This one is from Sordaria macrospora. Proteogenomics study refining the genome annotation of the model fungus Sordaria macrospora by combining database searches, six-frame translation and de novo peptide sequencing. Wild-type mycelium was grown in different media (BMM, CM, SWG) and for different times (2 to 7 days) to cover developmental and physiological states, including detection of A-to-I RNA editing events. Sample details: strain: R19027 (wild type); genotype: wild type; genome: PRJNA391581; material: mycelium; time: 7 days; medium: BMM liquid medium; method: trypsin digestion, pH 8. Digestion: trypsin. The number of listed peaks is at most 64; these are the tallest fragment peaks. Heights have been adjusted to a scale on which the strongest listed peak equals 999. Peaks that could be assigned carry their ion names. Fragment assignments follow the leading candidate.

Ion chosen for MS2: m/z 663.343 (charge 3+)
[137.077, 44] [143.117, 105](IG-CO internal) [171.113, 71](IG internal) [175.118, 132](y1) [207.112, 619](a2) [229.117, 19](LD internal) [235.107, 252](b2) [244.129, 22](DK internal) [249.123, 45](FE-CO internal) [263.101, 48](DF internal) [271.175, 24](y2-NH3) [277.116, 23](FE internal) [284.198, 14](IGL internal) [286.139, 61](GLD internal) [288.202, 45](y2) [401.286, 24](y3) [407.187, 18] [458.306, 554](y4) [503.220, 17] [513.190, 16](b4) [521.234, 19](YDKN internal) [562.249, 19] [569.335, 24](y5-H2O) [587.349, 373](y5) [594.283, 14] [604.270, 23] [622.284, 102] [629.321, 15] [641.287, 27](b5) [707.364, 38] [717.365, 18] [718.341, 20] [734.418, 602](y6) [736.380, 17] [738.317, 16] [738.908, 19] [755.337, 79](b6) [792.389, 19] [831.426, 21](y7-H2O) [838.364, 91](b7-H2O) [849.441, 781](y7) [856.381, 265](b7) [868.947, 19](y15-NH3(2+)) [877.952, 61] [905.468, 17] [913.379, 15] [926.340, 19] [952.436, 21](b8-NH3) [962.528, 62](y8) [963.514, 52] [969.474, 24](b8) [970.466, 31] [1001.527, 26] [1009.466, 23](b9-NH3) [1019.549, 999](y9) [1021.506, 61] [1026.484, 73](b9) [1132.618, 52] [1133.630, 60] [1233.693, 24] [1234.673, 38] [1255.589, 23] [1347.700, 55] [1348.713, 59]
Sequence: AYYDKNTIGLDFEGLIR 0.99
Elemental formula: C91H138N22O28 | Monoisotopic mass: 1987.0051 Da | Bond coverage: 14 of 16 | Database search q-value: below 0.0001 | Observed mass: 1987.007 Da | Order not fixed by the main ion series: A1-Y2, Y3-D4